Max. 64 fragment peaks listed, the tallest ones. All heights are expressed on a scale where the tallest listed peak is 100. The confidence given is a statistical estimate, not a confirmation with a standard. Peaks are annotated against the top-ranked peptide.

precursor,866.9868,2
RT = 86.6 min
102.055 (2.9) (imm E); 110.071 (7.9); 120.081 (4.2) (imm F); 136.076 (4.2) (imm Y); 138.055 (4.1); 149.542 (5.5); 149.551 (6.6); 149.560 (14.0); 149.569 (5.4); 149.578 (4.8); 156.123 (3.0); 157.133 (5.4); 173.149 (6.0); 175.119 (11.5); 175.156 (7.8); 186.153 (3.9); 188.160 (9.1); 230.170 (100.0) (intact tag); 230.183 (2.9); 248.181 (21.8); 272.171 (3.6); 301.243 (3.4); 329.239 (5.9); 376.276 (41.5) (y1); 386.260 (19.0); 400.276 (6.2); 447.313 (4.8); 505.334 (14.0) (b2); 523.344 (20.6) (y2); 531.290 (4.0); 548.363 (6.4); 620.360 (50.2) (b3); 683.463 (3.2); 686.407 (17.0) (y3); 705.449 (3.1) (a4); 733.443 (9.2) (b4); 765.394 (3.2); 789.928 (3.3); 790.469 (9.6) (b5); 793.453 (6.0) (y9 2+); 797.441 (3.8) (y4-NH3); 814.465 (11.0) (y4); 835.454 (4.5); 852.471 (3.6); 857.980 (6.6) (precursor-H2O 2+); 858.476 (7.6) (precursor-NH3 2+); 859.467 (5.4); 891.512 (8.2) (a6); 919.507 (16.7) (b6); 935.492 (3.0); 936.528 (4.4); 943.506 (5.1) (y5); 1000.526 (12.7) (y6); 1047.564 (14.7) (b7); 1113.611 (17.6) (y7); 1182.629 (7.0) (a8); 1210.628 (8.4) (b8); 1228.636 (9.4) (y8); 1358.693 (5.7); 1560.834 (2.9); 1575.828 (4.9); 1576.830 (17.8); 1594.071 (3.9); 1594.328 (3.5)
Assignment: FK[+229.1629]DLGEQYFK[+229.1629]
Conf.: 0.99
Elemental formula: C77[13C]8H127N15[15N]2O21 | Mass error: -0.6 ppm | Matched intensity: 63% | Bond coverage: 9 of 9 | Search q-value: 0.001 | Observed mass: 1731.959 Da | Stretches of unproven order: none

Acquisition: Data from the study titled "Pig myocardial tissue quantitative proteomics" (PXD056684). organism=Sus scrofa domesticus. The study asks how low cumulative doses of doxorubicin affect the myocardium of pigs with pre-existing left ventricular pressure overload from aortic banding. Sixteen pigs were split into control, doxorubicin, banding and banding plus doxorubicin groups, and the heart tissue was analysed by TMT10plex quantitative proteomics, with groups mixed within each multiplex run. Recorded for this sample: strain: Large White; material: myocardial tissue. The peptides come from proteins digested with trypsin. Fragment spectra were generated by HCD and measured on Orbitrap Fusion.